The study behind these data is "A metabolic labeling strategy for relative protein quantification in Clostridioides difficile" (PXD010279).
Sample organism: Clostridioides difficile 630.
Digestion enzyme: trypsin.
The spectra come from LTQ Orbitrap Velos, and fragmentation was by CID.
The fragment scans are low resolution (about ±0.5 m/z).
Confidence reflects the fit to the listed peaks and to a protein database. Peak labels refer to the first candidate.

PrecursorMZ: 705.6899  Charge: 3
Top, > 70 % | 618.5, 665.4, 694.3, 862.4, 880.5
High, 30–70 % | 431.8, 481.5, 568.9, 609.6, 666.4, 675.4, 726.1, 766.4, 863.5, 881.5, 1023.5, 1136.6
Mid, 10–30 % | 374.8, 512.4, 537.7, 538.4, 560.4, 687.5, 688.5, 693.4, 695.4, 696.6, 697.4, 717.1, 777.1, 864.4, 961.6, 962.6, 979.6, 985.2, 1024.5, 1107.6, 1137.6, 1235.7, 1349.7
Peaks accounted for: 665.4: y5 | 880.5: y7 +NT | 979.6: y8 +V | 862.4: y16^2 | 1023.5: b10 | 512.4: b10^2 | 1136.6: b11 +L | 568.9: b11^2 | 1235.7: b12 +V | 618.5: b12^2 | 726.1: b14^2 +NT | 961.6: y8-18 | 985.2: y18-18^2 | 609.6: b12-18^2 | 717.1: b14-18^2 | 374.8: b7-18^2 or y6-18^2 | 675.4: y12^2 or b13^2 | 766.4: y6 or b7 | 1349.7: b13 or y12 | 666.4: y5+i | 881.5: y7+i | 1024.5: b10+i | 1137.6: b11+i
Interpretation: KTYDSGNTGVLVNTPVM(+15.99)FR - high
PTMs: oxidation on M17
Molecular formula: C92H147N25O30S
Monoisotopic mass: 2114.0466 Da
Error: +0.6 ppm
Intensity explained: 69%
Bonds covered: 5 of 18
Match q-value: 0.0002
Organism: Clostridioides difficile
Measured neutral mass: 2114.048 Da